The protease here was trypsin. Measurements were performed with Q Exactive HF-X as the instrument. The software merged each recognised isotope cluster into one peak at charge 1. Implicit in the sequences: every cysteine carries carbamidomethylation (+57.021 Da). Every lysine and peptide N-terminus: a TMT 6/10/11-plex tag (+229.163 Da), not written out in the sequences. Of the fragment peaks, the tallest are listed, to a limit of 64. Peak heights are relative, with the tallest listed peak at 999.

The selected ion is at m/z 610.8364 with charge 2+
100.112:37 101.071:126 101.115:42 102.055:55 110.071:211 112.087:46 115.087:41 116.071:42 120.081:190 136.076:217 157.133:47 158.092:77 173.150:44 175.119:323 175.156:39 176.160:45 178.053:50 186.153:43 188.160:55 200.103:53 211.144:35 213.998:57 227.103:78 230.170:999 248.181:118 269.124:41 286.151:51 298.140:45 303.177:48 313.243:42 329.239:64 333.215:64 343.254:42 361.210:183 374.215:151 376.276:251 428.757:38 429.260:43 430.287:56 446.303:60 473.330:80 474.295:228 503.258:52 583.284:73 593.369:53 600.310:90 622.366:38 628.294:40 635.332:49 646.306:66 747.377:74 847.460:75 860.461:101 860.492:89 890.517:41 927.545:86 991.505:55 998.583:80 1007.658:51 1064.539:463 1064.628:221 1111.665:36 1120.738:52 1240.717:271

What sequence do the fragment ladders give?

The precursor at m/z 610.8364 with charge 2+ has a neutral mass of 1219.658 Da.

y ladder, read from the C-terminal end, beginning with water plus a proton (19.018):
y1 175.119: +156.101 = R
y2 303.177: +128.058 = Q
y3 374.215: +71.038 = A
y4 503.258: +129.043 = E
y5 600.310: +97.052 = P
y6 747.377: +147.067 = F
y7 860.461: +113.084 = L/I
End of the y ladder to MH+: 360.20 = M with the terminal +229.16

b ladder, starting at 1.007 for a proton, read from the N-terminus:
b1 361.210: +360.203 = M with the terminal +229.16
b2 474.295: +113.085 = L/I
b? 847.460: +373.165 = a stretch of undetermined residues
Remainder from the last b ion to MH+ minus water: 355.19 = a stretch of undetermined residues

It matches MLFPEAQR, which is 1219.659 Da by calculation. The ladders do not distinguish L from I.

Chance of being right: 0.99
Fragment assignments: 175.119 y1, 303.177 y2, 374.215 y3, 503.258 y4, 600.310 y5, 747.377 y6, 860.461 y7, 361.210 b1, 474.295 b2, 847.460 b5, 158.092 y1-17, 286.151 y2-17, 583.284 y5-17, 333.215 a1, 446.303 a2, 593.369 a3, 298.140 int(PEA), 101.071 imm Q, 102.055 imm E, 112.087 imm R-17, 120.081 imm F, 230.170 intact tag